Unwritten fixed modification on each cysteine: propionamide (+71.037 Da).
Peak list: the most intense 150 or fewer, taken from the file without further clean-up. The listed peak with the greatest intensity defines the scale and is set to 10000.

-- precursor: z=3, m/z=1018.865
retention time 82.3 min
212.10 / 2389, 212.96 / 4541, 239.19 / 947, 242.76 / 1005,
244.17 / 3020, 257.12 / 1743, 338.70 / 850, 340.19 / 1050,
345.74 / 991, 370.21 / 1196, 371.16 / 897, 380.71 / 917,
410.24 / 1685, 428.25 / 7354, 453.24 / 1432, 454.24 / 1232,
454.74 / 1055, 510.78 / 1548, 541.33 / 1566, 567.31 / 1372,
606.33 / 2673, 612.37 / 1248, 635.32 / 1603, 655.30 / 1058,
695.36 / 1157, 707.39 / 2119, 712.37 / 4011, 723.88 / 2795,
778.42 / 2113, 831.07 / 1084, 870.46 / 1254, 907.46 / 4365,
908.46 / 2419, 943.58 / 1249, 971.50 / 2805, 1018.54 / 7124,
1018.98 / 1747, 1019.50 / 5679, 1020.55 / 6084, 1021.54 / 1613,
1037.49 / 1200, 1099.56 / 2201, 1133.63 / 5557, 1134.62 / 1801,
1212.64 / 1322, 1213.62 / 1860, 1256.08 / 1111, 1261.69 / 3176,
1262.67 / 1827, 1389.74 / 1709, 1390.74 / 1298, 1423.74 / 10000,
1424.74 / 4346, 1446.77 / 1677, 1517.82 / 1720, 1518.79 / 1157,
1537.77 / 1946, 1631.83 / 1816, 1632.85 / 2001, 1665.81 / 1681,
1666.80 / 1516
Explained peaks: 244.17 -> y2 | 428.25 -> y4 | 541.33 -> y5 | 612.37 -> y6 | 870.46 -> y8 | 971.50 -> y9 | 1099.56 -> y10 | 1212.64 -> y11 | 1423.74 -> y13 | 712.37 -> y13++ | 1537.77 -> y14 | 1665.81 -> y16 | 606.33 -> b6 | 707.39 -> b7 | 778.42 -> b8 | 907.46 -> b9 | 454.24 -> b9++ | 1020.55 -> b10 | 510.78 -> b10++ | 1133.63 -> b11 | 1261.69 -> b12 | 1389.74 -> b13 | 695.36 -> b13++ | 1446.77 -> b14 | 723.88 -> b14++ | 1517.82 -> b15 | 1631.83 -> b16 | 410.24 -> y4-H2O | 380.71 -> b8-H2O++ | 1213.62 -> b23-NH3++ | 212.10 -> internal NP | 257.12 -> internal QQ | 371.16 -> internal QGAN | 453.24 -> internal PNLQ | 454.74 -> b9++ 13C | 908.46 -> b9 13C | 1021.54 -> b10 13C | 1390.74 -> b13 13C | 1424.74 -> y13 13C | 1666.80 -> y16 13C
ID: HGLANLTAELLQQGANPNLQTEEALPSPK [0.99]
Modified residues: none; Chemical formula: C132H216N38O45; Bond coverage: 19 of 28; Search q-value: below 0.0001; Protein match: Rabankyrin-5 (ANKFY1, A0A3Q1MD15); Measured neutral mass: 3053.573 Da; Order taken from the database: H1-L6, P17-N18, P26-S27, P28-K29

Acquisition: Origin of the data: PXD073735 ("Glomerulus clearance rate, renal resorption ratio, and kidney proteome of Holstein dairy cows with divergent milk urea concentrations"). Source species: Bos taurus. Sample conditions: strain: German Holstein; material: kidney cortex and medulla; medium: total mixed ration, 15% crude protein. Peptides were generated by digestion with trypsin. MS/MS acquired on Q Exactive HF.